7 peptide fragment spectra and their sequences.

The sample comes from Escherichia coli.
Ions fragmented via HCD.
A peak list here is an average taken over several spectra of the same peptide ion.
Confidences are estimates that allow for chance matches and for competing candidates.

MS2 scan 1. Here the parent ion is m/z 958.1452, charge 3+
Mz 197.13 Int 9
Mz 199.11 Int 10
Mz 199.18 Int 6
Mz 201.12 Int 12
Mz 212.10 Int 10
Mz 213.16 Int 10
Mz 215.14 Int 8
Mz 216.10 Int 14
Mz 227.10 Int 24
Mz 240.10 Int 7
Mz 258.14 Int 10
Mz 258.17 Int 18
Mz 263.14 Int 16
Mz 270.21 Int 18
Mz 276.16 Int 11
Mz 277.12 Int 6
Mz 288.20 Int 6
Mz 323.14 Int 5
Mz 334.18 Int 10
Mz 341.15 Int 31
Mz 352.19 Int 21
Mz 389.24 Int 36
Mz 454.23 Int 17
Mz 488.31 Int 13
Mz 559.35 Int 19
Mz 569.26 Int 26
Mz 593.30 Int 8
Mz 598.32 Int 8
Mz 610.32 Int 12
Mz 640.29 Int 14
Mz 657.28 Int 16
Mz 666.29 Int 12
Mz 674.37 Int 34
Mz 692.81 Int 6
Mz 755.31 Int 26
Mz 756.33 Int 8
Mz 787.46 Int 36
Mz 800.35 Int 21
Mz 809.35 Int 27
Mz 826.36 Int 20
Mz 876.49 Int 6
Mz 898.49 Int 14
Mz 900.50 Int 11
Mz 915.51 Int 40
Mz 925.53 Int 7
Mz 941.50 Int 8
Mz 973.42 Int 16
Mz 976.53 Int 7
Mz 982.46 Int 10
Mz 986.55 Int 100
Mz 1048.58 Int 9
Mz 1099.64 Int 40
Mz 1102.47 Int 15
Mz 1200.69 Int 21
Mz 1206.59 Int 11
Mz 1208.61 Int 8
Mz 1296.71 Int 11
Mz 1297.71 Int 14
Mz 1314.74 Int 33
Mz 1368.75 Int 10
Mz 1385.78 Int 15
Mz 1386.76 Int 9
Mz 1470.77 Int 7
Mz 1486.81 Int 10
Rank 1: GVPENLDADAFEQTANTLAQIDAVLEK [high, 99%]
Elemental formula: C124H198N32O46
Species: Escherichia coli
Fragment annotation: 197.13 is VP internal; 199.11 is PE-CO internal; 213.16 is VL internal; 215.14 is TL internal; 216.10 is NT internal; 227.10 is PE internal; 258.14 is y(2)-H2O; 276.16 is y(2); 277.12 is FE internal; 323.14 is PEN-H2O internal; 341.15 is PEN internal; 389.24 is y(3); 454.23 is PENL internal; 488.31 is y(4); 559.35 is y(5); 569.26 is PENLD internal; 593.30 is b(6)-NH3; 610.32 is b(6); 640.29 is PENLDA internal; 674.37 is y(6); 787.46 is y(7); 898.49 is y(8)-NH3; 915.51 is y(8); 986.55 is y(9); 1099.64 is y(10); 1200.69 is y(11); 1296.71 is y(12)-H2O; 1297.71 is y(12)-NH3; 1314.74 is y(12); 1368.75 is y(13)-NH3; 1385.78 is y(13); 1486.81 is y(14)

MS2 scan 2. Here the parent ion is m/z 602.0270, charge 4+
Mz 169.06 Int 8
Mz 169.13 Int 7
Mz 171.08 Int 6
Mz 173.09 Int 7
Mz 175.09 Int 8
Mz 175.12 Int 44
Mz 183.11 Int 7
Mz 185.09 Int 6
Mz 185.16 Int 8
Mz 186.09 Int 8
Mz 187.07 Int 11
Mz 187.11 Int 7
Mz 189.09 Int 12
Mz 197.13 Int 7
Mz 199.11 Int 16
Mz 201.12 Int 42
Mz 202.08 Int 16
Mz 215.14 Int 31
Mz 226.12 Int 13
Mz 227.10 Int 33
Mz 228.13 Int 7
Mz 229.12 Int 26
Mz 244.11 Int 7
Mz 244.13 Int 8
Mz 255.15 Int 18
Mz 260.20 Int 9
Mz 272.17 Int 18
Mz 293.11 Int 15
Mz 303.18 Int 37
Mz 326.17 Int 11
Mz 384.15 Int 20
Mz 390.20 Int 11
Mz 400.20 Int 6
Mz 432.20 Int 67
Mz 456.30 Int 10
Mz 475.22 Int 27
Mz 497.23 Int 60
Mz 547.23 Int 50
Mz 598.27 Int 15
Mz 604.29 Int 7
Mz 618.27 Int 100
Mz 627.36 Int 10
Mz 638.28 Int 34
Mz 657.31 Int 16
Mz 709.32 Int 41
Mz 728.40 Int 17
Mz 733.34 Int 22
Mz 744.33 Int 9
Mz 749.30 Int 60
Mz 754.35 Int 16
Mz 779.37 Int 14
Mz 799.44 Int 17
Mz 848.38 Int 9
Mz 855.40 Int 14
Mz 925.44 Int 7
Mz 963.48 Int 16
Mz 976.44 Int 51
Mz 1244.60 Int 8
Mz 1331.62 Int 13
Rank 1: GVSYHEAKAETASPEVMADC(cam)PR [high, 99%]
Elemental formula: C100H157N29O36S2
Species: Escherichia coli
Fragment annotation: 175.12 is y(1); 226.12 is b(3)-H2O; 244.13 is b(3); 255.15 is y(2)-NH3; 272.17 is y(2); 326.17 is PEV internal; 432.20 is y(3); 547.23 is y(4); 618.27 is y(5); 657.31 is b(13)-H2O++; 744.33 is b(7); 749.30 is y(6); 779.37 is b(15)++; 848.38 is y(7); 855.40 is b(8)-NH3; 925.44 is b(9)-H2O; 1244.60 is b(12); 1331.62 is b(13)

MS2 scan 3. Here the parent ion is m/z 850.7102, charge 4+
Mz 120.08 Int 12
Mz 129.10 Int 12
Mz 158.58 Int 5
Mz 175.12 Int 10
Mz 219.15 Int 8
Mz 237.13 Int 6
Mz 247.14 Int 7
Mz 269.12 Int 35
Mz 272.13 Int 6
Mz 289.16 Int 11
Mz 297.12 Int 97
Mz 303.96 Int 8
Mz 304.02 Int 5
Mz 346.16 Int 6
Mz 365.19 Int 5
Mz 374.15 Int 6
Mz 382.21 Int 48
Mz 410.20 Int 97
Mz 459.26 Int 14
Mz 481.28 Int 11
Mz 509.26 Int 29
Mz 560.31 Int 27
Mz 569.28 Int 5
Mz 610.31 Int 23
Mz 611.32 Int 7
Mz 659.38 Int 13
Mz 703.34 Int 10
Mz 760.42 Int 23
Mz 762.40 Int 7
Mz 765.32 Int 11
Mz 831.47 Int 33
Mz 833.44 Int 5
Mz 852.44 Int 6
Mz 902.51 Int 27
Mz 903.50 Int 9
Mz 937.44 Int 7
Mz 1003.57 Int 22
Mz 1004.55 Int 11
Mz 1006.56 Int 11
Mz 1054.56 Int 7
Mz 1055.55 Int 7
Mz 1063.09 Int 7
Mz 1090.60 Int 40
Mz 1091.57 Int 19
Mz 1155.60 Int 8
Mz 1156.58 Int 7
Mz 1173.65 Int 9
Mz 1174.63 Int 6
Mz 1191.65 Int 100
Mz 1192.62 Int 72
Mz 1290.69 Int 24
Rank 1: GRLQVDAGGTATN(deam)VTLKQGGALVTSTAATVTGINR [fairly high, 90%]
Elemental formula: C142H247N45O51
Species: Escherichia coli
Fragment annotation: 175.12 is y(1); 272.13 is y(2)-NH3; 289.16 is y(2); 459.26 is y(4); 560.31 is y(5); 659.38 is y(6); 760.42 is y(7); 831.47 is y(8); 833.44 is b(26)+++; 902.51 is y(9); 903.50 is y(9) isotope; 1003.57 is y(10); 1055.55 is b(22)++; 1090.60 is y(11); 1155.60 is b(24)++; 1173.65 is y(12)-H2O; 1174.63 is y(12)-NH3; 1191.65 is y(12); 1290.69 is y(13)

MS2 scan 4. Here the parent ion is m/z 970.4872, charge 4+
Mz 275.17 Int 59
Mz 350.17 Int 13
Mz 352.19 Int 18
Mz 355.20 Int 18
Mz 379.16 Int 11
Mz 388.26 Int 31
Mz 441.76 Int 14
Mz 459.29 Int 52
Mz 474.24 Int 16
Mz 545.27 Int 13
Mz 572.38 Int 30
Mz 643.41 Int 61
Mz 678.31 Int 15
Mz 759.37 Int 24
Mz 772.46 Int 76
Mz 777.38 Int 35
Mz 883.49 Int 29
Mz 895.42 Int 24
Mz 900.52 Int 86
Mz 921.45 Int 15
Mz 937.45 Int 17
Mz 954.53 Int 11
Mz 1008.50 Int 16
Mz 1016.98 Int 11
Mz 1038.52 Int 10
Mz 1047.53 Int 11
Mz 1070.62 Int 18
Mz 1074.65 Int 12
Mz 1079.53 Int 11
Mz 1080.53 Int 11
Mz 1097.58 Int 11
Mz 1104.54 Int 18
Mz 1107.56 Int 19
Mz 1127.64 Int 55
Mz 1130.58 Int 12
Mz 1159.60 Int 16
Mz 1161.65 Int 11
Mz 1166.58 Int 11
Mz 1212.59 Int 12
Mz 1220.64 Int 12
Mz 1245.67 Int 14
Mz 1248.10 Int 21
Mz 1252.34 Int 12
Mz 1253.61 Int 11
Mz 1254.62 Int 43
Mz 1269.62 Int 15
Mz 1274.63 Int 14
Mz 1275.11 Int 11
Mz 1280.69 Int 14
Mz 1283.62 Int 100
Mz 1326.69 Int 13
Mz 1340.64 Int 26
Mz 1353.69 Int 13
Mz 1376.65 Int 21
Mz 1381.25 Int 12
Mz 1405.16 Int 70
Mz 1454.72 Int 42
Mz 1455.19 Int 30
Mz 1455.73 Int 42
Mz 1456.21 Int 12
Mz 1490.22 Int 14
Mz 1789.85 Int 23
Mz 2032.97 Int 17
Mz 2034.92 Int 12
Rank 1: GYGTLADVPEKVDMVDVFRN(deam)SEAAWGVAQEAIAIGAK [high, 99%]
Elemental formula: C172H268N44O56S
Species: Escherichia coli
Fragment annotation: 275.17 is y(3); 355.20 is PEK internal; 379.16 is b(4); 388.26 is y(4); 441.76 is y(9)-H2O++; 459.29 is y(5); 474.24 is b(5)-H2O; 545.27 is b(6)-H2O; 572.38 is y(6); 643.41 is y(7); 678.31 is b(7); 759.37 is b(8)-H2O; 772.46 is y(8); 777.38 is b(8); 883.49 is y(9)-NH3; 900.52 is y(9); 954.53 is y(10)-NH3; 1038.52 is b(19)-NH3++; 1070.62 is y(11); 1104.54 is b(20)++; 1127.64 is y(12); 1212.59 is b(22)++; 1248.10 is b(23)++; 1274.63 is y(36)+++; 1275.11 is b(24)-NH3++; 1283.62 is b(24)++; 1376.65 is b(25)++; 1405.16 is b(26)++; 1490.22 is b(28)++; 1789.85 is b(17)

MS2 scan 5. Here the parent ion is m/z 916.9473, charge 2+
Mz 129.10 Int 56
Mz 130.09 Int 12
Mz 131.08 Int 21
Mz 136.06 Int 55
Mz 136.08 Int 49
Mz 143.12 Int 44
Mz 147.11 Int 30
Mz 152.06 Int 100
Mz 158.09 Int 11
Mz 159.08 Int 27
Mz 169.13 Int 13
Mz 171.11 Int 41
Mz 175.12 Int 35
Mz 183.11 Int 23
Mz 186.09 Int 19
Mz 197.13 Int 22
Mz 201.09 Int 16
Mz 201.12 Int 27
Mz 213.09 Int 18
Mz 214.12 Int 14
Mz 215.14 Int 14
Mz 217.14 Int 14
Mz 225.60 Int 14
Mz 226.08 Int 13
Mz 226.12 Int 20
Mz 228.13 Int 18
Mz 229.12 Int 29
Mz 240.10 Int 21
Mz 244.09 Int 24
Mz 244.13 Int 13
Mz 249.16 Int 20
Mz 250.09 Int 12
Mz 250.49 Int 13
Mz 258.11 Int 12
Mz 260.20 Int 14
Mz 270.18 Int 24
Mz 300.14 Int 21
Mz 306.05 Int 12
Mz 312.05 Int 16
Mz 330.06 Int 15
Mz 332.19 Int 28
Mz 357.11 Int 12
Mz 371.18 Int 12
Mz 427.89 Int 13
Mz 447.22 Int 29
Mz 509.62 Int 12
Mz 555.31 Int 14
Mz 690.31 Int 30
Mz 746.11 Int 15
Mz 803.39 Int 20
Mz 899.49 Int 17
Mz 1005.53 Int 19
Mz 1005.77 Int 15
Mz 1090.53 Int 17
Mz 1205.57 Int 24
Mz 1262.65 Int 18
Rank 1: GLVEQTN(deam)SSLLNEN(deam)ANK [fairly high, 85%] or GLVEQTN(deam)SSLLNENAN(deam)K [very low, 5%] or GLVEQTN(deam)SSLLN(deam)ENANK [very low, 5%]
Elemental formula: C75H125N21O32
Fragment annotation (first sequence): 129.10 is y(1)-H2O; 130.09 is y(1)-NH3; 143.12 is a(2); 147.11 is y(1); 171.11 is b(2); 244.13 is y(2)-NH3; 270.18 is b(3); 332.19 is y(3); 447.22 is y(4); 690.31 is y(6); 803.39 is y(7); 1090.53 is y(10); 1205.57 is y(11)

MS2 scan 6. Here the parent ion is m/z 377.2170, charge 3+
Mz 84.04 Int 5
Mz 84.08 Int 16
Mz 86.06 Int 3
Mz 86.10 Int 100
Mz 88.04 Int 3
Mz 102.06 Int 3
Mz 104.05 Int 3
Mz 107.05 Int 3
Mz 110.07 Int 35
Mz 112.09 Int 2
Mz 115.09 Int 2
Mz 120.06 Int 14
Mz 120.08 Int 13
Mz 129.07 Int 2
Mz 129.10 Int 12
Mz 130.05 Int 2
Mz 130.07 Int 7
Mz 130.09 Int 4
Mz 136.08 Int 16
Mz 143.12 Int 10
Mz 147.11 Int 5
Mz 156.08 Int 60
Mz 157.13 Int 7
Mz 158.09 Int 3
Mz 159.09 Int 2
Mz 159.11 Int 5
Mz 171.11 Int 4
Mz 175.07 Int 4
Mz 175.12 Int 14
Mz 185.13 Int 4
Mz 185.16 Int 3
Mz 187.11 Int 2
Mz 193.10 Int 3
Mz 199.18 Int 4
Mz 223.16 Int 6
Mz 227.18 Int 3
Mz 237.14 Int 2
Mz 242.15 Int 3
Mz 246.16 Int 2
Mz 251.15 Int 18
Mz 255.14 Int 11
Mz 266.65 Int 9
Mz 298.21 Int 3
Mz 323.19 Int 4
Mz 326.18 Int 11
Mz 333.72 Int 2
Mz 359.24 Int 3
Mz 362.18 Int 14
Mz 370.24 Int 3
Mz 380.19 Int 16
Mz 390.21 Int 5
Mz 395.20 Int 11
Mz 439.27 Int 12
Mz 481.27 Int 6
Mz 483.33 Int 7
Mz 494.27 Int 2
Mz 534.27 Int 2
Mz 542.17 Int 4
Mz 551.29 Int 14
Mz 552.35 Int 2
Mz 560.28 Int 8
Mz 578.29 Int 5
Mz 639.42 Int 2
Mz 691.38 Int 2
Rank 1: HLEPTLLAVH [high, 99%]
Elemental formula: C52H84N14O14
Fragment annotation: 84.04 is E-H2O immonium; 86.10 is L/I immonium; 102.06 is E immonium; 110.07 is H immonium; 143.12 is AV-CO internal; 156.08 is y(1); 157.13 is LA-CO internal; 171.11 is AV internal; 185.13 is LA internal; 199.18 is LL-CO internal; 223.16 is a(2); 227.18 is LL internal; 237.14 is y(2)-H2O; 251.15 is b(2); 255.14 is y(2); 298.21 is LLA internal; 326.18 is y(3); 362.18 is b(3)-H2O; 380.19 is b(3); 439.27 is y(4); 552.35 is y(5); 560.28 is b(5)-H2O; 578.29 is b(5); 691.38 is b(6)

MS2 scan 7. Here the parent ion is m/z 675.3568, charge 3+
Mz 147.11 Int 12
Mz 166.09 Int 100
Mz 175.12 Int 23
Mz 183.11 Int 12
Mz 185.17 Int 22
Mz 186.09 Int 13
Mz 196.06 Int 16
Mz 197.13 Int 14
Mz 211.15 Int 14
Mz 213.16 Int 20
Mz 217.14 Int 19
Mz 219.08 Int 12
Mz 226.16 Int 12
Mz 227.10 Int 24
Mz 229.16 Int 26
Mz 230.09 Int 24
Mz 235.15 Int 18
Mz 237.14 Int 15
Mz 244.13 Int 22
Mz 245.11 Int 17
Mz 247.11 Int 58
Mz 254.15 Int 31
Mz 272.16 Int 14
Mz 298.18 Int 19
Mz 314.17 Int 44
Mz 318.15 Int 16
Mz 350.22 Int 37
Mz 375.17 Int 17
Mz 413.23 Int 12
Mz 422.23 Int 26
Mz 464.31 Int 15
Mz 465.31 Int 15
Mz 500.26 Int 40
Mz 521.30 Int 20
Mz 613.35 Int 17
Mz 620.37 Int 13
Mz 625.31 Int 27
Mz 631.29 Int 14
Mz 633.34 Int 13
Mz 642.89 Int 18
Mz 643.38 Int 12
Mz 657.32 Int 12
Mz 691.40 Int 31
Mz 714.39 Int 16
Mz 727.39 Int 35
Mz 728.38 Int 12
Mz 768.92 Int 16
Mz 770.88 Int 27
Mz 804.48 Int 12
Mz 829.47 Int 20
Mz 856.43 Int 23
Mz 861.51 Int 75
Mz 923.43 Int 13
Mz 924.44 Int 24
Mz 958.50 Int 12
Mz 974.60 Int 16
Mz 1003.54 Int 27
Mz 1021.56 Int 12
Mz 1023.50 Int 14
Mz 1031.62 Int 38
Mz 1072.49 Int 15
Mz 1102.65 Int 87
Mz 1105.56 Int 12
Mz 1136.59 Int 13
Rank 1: GTLLVHADLTFENLSHTR [high, 99%]
Elemental formula: C89H142N26O28
Species: Escherichia coli
Fragment annotation: 175.12 is y(1); 254.15 is b(3)-H2O; 272.16 is b(3); 413.23 is y(3); 500.26 is y(4); 613.35 is y(5); 727.39 is y(6); 770.88 is y(13)++; 856.43 is y(7); 1021.56 is b(10)